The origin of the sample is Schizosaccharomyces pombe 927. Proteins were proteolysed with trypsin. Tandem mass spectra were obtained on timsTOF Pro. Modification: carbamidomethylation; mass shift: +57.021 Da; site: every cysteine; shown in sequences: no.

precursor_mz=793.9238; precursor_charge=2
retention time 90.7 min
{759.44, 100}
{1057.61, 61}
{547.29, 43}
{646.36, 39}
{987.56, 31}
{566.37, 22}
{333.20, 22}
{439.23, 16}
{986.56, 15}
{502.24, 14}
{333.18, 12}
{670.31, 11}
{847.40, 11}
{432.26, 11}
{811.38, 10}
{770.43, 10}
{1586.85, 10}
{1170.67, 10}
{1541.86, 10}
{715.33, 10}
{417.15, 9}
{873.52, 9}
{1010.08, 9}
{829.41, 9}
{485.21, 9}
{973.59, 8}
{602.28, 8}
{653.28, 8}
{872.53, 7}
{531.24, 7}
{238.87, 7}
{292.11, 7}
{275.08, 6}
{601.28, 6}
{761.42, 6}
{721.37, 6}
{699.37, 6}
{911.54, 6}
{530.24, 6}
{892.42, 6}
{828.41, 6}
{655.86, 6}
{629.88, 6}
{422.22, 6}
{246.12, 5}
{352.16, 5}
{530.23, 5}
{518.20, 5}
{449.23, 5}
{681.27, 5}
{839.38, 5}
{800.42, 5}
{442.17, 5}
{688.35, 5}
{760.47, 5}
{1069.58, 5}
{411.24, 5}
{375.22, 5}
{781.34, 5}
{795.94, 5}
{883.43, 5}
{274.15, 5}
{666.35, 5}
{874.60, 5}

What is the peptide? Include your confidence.
AANCLANILVDVASR
How sure: 99%

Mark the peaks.
759.44  y7
1057.61  y10
547.29  y5
646.36  y6
986.56  y9
502.24  a5
333.18  y3
432.26  y4
811.38  b8-17
1586.85  precursor
1170.67  y11
715.33  b7
417.15  b4
872.53  y8
275.08  int. NC
601.28  b6
530.24  b5
828.41  b8

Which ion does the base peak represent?
For m/z 759.44, the assignment is y7: the last 7 residues (LVDVASR), charge 1+.

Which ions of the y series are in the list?
y3, y4, y5, y6, y7, y8, y9, y10 and y11.